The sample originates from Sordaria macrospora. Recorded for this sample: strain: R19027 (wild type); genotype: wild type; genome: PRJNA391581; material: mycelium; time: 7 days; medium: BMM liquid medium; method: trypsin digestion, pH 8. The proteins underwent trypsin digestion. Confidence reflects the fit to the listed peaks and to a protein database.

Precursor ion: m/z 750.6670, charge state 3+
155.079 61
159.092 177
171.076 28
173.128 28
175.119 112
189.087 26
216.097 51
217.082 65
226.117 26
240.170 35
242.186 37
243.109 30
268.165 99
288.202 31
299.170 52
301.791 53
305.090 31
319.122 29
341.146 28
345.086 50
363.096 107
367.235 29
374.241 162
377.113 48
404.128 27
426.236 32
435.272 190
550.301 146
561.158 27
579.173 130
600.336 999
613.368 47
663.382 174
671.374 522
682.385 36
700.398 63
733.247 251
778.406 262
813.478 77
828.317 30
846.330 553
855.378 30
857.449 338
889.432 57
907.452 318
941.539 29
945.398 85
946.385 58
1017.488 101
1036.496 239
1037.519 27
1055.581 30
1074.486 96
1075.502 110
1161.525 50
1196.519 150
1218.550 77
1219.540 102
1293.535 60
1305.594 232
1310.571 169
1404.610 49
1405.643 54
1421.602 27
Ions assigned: y4 (374.241), y6 +PE (600.336), y7 +A (671.374), y8 +W (857.449), y9 +C[+57.0215] (1017.488), y11 +SG (1161.525), y12 +G (1218.550), y13 +S (1305.594), b2 +TD (217.082), b3 +C[+57.0215] (377.113), b5 +SD (579.173), b7 +PG (733.247), b8 +I (846.330), b9 +V (945.398), b5-H2O (561.158), b8-H2O (828.317), a2 (189.087), int. PGI (268.165), int. SGC[+57.0215] (305.090), int. PEGG (341.146), int. DC[+57.0215]S-H2O (345.086), int. DC[+57.0215]S (363.096), int. PGIV (367.235), Imm-W (159.092)
Call: TDC[+57.0215]SDPGIVSGSGC[+57.0215]WAPEGGIK
Chance of being right: 99%
Elemental formula: C93H144N26O35S2
Calculated mass: 2248.9729 Da
Bonds covered: 13 of 21
Source protein: Uncharacterized protein (SMACR_03622, A0A8S9A2C8)
Position in protein: 114-135
Taxon: Sordaria macrospora
Observed mass: 2248.979 Da
Looks chimeric with: LKAATQSLQNC[+57.0215]EEDLDFLR (3+, m/z 751.04): y1 (175.119), b2 (242.186), y2 (288.202), y3 (435.272), y4 (550.301), b6 (613.368), y5 (663.382), b7 (700.398), y6 (778.406), b8 (813.478), y7 (907.452), b9 (941.539), y8 (1036.496), b10 (1055.581), y10 (1310.571)